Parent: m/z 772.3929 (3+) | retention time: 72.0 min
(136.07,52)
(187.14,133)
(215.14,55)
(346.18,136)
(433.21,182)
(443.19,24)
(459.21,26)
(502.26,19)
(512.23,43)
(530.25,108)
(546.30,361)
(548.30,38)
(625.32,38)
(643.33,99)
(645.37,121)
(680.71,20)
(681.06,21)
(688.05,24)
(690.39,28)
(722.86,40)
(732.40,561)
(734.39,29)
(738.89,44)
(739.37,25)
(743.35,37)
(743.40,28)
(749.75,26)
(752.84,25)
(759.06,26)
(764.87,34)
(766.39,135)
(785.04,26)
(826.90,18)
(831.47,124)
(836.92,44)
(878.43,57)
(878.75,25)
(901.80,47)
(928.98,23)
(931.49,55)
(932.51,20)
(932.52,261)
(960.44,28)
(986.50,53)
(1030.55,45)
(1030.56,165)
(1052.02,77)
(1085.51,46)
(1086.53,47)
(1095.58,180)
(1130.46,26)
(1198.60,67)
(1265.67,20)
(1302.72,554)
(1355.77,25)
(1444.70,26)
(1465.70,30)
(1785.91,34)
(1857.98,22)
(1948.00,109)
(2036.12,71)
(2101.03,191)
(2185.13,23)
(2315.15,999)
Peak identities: 346.18 y3; 433.21 y4; 546.30 y5; 645.37 y6; 732.40 y7; 831.47 y8; 932.52 y9; 1095.58 y10; 548.30 y10++; 836.92 y15++; 1785.91 y16; 928.98 y17++; 986.50 y18++; 2101.03 y19; 215.14 b2; 459.21 b4; 530.25 b5; 643.33 b6; 512.23 b5-H2O; 625.32 b6-H2O; 187.14 a2; 766.39 parent-H2O+++; 2315.15 parent
Sequence: TIEDAIVNNDLYTVSVLSGNR with a sodium ion in place of a proton (+21.982 Da); the site is not settled (prob. 0.90)
Observed mass: 2314.157 Da

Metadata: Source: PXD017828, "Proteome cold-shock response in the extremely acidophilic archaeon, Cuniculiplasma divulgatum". Sampled organism(s): Cuniculiplasma divulgatum. The sample: strain: S5 (JCM 30642T); material: cells; medium: modified DSMZ medium 88. Enzymatic digestion was performed using trypsin.